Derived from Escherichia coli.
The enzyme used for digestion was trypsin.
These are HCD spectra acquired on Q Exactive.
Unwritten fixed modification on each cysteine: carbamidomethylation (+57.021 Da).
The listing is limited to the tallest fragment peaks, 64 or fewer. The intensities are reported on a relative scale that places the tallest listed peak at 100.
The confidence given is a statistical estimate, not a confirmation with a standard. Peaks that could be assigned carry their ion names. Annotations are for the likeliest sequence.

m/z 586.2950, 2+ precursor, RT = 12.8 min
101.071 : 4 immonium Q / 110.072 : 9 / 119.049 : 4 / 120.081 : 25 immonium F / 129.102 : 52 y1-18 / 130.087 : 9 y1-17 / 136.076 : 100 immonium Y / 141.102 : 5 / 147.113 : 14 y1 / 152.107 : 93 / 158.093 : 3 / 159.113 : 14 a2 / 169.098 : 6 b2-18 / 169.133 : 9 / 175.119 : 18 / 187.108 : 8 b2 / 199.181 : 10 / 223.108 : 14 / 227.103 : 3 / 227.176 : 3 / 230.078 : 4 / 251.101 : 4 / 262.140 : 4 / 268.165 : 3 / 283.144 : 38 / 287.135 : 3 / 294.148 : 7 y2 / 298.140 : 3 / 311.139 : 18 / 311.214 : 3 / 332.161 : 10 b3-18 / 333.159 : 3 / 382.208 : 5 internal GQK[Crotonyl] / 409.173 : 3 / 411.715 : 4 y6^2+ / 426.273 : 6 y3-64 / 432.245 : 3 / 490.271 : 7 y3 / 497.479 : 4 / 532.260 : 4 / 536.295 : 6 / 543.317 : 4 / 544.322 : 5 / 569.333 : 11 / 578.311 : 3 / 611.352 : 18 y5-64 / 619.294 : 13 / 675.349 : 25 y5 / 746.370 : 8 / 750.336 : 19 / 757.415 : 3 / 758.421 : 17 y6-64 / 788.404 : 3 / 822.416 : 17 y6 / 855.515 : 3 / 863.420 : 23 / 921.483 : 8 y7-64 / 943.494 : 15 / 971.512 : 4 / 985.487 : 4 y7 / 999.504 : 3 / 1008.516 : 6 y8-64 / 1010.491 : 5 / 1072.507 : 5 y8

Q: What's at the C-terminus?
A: The residue is lysine (K).

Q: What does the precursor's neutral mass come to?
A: 1170.575 Da. Working: subtract the proton mass 1.00728 from the m/z, then multiply by 2.

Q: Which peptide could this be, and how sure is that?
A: VSYFGQK[Crotonyl]M[Oxidation]K
Confidence: almost certain

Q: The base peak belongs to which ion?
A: That peak, m/z 136.076, is immonium Y: the immonium ion of tyrosine.